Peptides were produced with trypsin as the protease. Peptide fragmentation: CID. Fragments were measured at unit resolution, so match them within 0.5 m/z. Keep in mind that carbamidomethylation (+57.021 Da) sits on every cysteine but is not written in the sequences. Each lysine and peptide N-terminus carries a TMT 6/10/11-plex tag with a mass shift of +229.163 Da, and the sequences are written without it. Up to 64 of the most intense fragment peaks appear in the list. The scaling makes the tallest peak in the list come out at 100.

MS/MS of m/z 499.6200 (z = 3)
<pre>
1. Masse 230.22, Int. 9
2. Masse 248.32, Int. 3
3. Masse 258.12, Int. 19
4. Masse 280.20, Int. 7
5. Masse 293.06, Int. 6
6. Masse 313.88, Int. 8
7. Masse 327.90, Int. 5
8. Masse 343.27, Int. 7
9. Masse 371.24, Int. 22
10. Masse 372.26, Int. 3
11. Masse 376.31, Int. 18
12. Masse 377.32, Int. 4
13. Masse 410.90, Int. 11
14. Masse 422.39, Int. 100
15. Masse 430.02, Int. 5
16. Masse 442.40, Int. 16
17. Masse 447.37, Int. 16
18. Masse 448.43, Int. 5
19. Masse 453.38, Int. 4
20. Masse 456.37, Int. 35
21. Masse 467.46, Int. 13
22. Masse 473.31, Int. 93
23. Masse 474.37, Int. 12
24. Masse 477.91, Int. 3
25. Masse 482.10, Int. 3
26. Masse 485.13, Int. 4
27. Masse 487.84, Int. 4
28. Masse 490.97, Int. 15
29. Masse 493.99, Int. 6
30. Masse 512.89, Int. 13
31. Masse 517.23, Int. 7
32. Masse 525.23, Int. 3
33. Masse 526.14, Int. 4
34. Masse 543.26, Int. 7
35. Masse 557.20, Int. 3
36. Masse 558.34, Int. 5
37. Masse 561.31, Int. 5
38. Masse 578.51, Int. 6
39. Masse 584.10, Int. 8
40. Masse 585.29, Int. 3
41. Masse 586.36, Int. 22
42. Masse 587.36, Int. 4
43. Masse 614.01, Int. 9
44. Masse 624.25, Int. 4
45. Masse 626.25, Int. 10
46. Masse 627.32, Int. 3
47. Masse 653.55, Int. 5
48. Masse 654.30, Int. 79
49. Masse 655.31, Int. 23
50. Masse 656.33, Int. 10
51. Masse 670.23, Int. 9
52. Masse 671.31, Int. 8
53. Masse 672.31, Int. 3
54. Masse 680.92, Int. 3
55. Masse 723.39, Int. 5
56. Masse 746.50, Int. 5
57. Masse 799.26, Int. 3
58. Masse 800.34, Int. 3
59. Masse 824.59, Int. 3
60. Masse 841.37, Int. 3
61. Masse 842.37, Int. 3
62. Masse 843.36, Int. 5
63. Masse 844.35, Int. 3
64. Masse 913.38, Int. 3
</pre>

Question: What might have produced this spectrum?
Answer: TWHPCLPK
Assignment confidence: firm

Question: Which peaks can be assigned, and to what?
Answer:
y1 or b4(2+): 376.31
y5(2+): 422.39
b5-H2O(2+): 447.37
b5(2+): 456.37
y2: 473.31
y2 isotope: 474.37
y6(2+): 490.97
b6(2+): 512.89
b2: 517.23
b7(2+): 561.31
y7(2+): 584.10
y3: 586.36
y3 isotope: 587.36
a3: 626.25
b3: 654.30
b3 isotope: 655.31
y4: 746.50
y5: 843.36
y5 isotope: 844.35

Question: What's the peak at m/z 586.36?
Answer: The ion y3 gives the peak at m/z 586.36; it corresponds to the last 3 residues (LPK), charge 1+.

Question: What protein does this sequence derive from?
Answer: Phospholipid scramblase 1 (PLSCR1, O15162), residues 209 to 216.